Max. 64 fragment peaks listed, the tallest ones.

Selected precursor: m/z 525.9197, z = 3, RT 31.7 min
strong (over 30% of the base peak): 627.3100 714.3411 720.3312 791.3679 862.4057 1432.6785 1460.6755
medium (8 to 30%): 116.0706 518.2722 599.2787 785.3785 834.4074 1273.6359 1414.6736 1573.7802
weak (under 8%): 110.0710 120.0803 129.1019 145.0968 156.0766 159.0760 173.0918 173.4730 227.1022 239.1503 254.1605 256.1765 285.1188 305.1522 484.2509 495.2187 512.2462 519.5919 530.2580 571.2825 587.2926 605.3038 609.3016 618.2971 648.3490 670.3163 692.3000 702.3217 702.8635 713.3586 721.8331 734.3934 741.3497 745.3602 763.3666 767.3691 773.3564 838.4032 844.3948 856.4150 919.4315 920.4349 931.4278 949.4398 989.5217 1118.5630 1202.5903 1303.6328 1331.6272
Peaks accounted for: [(116.0706, "y1 +P"), (530.2580, "y4 +REE"), (627.3100, "y5 +P"), (714.3411, "y6 +S"), (785.3785, "y7 +A"), (856.4150, "y8 +A"), (256.1765, "b2 +VR"), (518.2722, "b4 +FD"), (605.3038, "b5 +S"), (720.3312, "b6 +D"), (791.3679, "b7 +A"), (862.4057, "b8 +A"), (949.4398, "b9 +S"), (1202.5903, "b11 +PR"), (1331.6272, "b12 +E"), (1460.6755, "b13 +E"), (227.1022, "y2-H2O"), (512.2462, "y4-H2O"), (609.3016, "y5-H2O"), (305.1522, "y5-H2O++"), (767.3691, "y7-H2O"), (838.4032, "y8-H2O"), (239.1503, "b2-NH3"), (120.0803, "b2-NH3++"), (587.2926, "b5-H2O"), (702.3217, "b6-H2O"), (773.3564, "b7-H2O"), (844.3948, "b8-H2O"), (931.4278, "b9-H2O"), (721.8331, "b13-H2O++"), (834.4074, "a8"), (1303.6328, "a12"), (1432.6785, "a13"), (159.0760, "int AS"), (254.1605, "int PR")]
Matches:
1. VRFDSDAASPREEP - confident, 99%
PTMs: none
Formula: C66H102N20O25
Precursor mass error: +3.0 ppm
Explained intensity: 83%
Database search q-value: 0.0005
Taxon: Homo sapiens
Precursor neutral mass: 1574.737 Da
Stretches of unproven order: V1-R2, F3-D4

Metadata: Species: Homo sapiens. No protease was used to prepare these peptides. Instrument used: Orbitrap Fusion.